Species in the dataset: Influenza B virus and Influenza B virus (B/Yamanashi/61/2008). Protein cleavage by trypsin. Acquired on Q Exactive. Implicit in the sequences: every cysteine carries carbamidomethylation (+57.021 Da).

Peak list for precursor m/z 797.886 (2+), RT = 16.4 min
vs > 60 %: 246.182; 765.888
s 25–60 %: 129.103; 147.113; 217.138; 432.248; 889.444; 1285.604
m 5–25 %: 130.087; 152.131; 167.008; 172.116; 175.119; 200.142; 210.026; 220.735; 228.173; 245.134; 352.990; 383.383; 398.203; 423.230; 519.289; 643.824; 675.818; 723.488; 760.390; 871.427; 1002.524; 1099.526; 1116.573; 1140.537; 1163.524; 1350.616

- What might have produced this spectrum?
  MLSM[Oxidation]NIEGRDADVK
Reliability: 99%

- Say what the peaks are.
  129.103 (y1-H2O), 130.087 (y1-NH3), 147.113 (y1), 217.138 (a2), 228.173 (y2-H2O), 245.134 (b2), 246.182 (y2), 432.248 (y4), 643.824 (y12-CH4SO++), 675.818 (y12++), 760.390 (y7), 765.888 (p-CH4SO++), 871.427 (y8-H2O), 889.444 (y8), 1002.524 (y9), 1099.526 (y10-NH3), 1116.573 (y10), 1163.524 (b10), 1350.616 (y12)